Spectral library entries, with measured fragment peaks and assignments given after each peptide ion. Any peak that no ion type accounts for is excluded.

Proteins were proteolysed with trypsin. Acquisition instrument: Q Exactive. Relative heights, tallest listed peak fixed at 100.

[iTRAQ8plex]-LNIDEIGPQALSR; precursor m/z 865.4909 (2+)
[175.1177, 15] y1+
[283.1404, 11] int GPQ
[305.2112, 17] tag ion
[418.2921, 100] b1+
[446.2702, 11] y4+
[504.3459, 10] a2+
[532.3365, 63] b2+
[671.3811, 34] y6+
[728.3991, 44] y7+
[760.4453, 39] b4+
[841.4824, 33] y8+
[856.9766, 14] precursor-NH3++
[889.4861, 33] b5+
[970.5285, 80] y9+
[1085.5499, 33] y10+
[1312.6775, 78] y12+
Certainty: near certain

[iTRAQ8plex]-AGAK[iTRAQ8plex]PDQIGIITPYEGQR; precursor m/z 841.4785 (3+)
[101.0714, 16] imm Q
[175.1188, 94] y1+
[305.2079, 44] tag ion
[360.1985, 59] y3+
[376.2445, 100] b1+
[433.2687, 25] b2+
[468.8045, 21] b4++
[504.3060, 25] b3+
[574.8409, 77] b6++
[638.8732, 42] b7++
[723.9193, 62] b9++
[749.3591, 89] y6+
[780.4623, 26] b10++
[850.3979, 64] y7+
[963.4794, 43] y8+
[1133.6010, 76] y10+
[1374.7445, 24] y12+
[1586.7935, 56] y14+
Certainty: near certain

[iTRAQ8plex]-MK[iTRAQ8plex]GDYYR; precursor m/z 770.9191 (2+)
[112.0872, 10] imm R-NH3
[136.0757, 19] imm Y
[158.0923, 9] y1-NH3+
[175.1186, 57] y1+
[305.2095, 17] tag ion
[321.1560, 8] y2-NH3+
[338.1816, 7] y2+
[408.2545, 9] a1+
[436.2475, 26] b1+
[501.2454, 100] y3+
[520.8012, 15] b4++
[616.2739, 3] y4+
[673.2957, 11] y5+
[683.8666, 3] b6++
[761.9105, 8] precursor-H2O++
[762.4066, 11] precursor-NH3++
[1040.5901, 22] b4+
[1105.5914, 8] y6+
[1366.7239, 3] b6+
Certainty: near certain

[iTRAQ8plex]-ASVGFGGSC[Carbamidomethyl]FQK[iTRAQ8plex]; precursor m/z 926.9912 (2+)
[305.2069, 15] tag ion
[376.2447, 100] b1+
[445.2666, 18] b2-H2O+
[451.3118, 18] y1+
[463.2760, 57] b2+
[544.3298, 12] b3-H2O+
[562.3445, 35] b3+
[619.3685, 13] b4+
[880.4731, 12] b7+
[1291.6388, 17] y9+
Certainty: near certain

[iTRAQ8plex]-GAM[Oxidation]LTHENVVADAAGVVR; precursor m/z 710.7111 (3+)
[104.0529, 15] imm M
[110.0714, 100] imm H
[157.0966, 6] int GV
[175.1188, 40] y1+
[305.2090, 7] tag ion
[362.2297, 13] b1+
[420.2327, 23] y9-H2O++
[433.2670, 18] b2+
[466.2503, 7] b6++
[530.7712, 18] b7++
[572.3506, 38] y6+
[580.2954, 6] b3+
[587.7916, 20] b8++
[637.3235, 5] b9++
[687.3718, 12] y7+
[693.3788, 6] b4+
[758.4102, 30] y8+
[776.4257, 6] b5-H2O+
[794.4305, 16] b5+
[857.4799, 42] y9+
[956.5535, 6] y10+
[978.5127, 18] b17++
[1070.5894, 18] y11+
[1199.6233, 19] y12+
[1420.7000, 5] y14-NH3+
Certainty: near certain